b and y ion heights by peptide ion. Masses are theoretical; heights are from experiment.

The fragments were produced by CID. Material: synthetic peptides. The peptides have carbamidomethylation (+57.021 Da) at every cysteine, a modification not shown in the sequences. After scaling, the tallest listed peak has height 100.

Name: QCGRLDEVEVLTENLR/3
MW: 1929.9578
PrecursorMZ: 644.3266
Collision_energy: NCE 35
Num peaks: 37
266.148 1 y4^2+
288.203 1 y2
289.096 2 b2
308.155 1 b5^2+
346.118 1 b3
365.669 1 b6^2+
373.214 2 y6^2+
402.246 9 y3
422.748 2 y7^2+
430.190 2 b7^2+
479.724 7 b8^2+
487.269 7 y8^2+
502.219 1 b4
531.289 24 y4
544.245 31 b9^2+
593.780 44 b10^2+
601.325 9 y10^2+
632.336 100 y5
650.322 2 b11^2+
658.838 1 y11^2+
700.846 16 b12^2+
715.380 2 y12^2+
730.330 4 b6
745.420 43 y6
765.367 2 b13^2+
793.431 2 y13^2+
822.388 10 b14^2+
844.489 22 y7
859.373 14 b7
878.930 7 b15^2+
901.957 3 y15^2+
958.441 4 b8
973.531 7 y8
1072.600 3 y9
1087.484 4 b9
1186.552 2 b10
1201.642 1 y10

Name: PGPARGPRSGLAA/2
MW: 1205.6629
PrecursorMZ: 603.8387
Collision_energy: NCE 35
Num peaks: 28
252.134 2 b3
274.176 1 y3
317.177 1 b7^2+
323.171 4 b4
331.198 1 y4
336.195 1 y7^2+
395.228 15 b8^2+
418.230 3 y5
467.254 8 b10^2+
478.275 4 y10^2+
479.272 22 b5
523.796 57 b11^2+
526.802 17 y11^2+
536.294 21 b6
555.312 21 y12^2+
559.315 100 b12^2+
574.331 11 y6
633.347 1 b7
671.383 12 y7
728.405 53 y8
789.448 4 b8
876.480 5 b9
884.506 3 y9
933.501 1 b10
955.543 1 y10
1046.585 10 b11
1052.596 1 y11
1109.617 1 y12

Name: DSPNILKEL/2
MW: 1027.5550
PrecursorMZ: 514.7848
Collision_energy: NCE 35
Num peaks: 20
203.066 3 b2
261.145 5 y2
300.119 1 b3
308.207 1 y5^2+
365.229 1 y6^2+
384.716 1 b7^2+
389.239 18 y3
413.755 100 y7^2+
414.162 100 b4
449.237 13 b8^2+
457.271 4 y8^2+
502.324 25 y4
527.246 13 b5
615.408 3 y5
640.330 18 b6
729.451 2 y6
768.425 9 b7
826.503 11 y7
897.468 22 b8
913.535 1 y8

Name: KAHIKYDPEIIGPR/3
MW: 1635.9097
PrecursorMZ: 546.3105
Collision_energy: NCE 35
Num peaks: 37
165.100 1 y3^2+
169.103 1 b3^2+
175.119 2 y1
200.139 2 b2
272.172 2 y2
278.184 1 y5^2+
289.692 1 b5^2+
329.193 24 y3
337.198 3 b3
371.224 2 b6^2+
391.232 100 y7^2+
428.737 67 b7^2+
442.277 38 y4
448.745 1 y8^2+
450.282 8 b4
477.264 2 b8^2+
530.277 1 y9^2+
555.361 29 y5
578.377 5 b5
594.325 5 y10^2+
598.327 20 b10^2+
650.867 6 y11^2+
654.869 15 b11^2+
683.380 3 b12^2+
684.404 8 y6
719.396 25 y12^2+
741.441 2 b6
754.915 30 y13^2+
781.457 62 y7
856.468 47 b7
896.484 2 y8
953.520 1 b8
1059.547 3 y9
1082.563 2 b9
1187.642 2 y10
1195.647 1 b10
1300.726 1 y11

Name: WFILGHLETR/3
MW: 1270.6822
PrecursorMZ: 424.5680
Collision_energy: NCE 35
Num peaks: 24
175.119 1 y1
203.108 1 y3^2+
259.650 1 y4^2+
276.167 5 y2
328.180 2 y5^2+
334.155 19 b2
356.690 9 y6^2+
377.705 2 b6^2+
405.209 3 y3
413.233 26 y7^2+
434.247 1 b7^2+
447.239 3 b3
469.775 100 y8^2+
498.769 1 b8^2+
518.293 4 y4
543.309 45 y9^2+
549.293 1 b9^2+
560.323 1 b4
617.345 1 b5
655.352 1 y5
712.374 2 y6
754.404 1 b6
825.458 1 y7
867.488 1 b7